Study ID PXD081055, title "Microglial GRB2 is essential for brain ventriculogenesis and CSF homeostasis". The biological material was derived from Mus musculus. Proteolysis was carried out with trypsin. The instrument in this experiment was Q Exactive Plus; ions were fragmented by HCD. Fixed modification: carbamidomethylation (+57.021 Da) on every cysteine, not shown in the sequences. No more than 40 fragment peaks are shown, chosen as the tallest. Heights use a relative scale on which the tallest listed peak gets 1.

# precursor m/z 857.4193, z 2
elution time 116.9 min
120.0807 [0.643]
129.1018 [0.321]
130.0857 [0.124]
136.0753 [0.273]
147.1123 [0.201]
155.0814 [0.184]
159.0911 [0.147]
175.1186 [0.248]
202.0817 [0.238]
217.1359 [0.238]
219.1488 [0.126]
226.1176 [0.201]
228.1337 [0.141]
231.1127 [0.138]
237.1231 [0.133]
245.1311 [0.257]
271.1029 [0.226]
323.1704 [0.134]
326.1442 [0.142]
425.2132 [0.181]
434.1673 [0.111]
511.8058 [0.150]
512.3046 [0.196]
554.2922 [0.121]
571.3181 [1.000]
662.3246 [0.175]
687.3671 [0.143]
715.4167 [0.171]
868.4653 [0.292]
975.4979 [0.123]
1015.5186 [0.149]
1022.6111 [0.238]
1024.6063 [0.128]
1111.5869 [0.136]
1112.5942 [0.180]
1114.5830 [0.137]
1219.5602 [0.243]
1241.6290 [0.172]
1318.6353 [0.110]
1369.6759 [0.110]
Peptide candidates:
1. FTFVDENANLGTVMR | probable
PTMs: none; Formula: C75H116N20O24S; Monoisotopic mass: 1712.8192 Da; Precursor mass error: +2.8 ppm; Matched intensity: 18%; Cleavages seen: 4 of 14; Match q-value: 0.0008; Source protein: Nicotinamide/nicotinic acid mononucleotide adenylyltransferase 2 (Nmnat2, Q8BNJ3); Neutral mass: 1712.824 Da
Fragment ions:
175.1186 → y1
975.4979 → y9
1219.5602 → y11
1318.6353 → y12
231.1127 → b2-H2O
120.0807 → imm F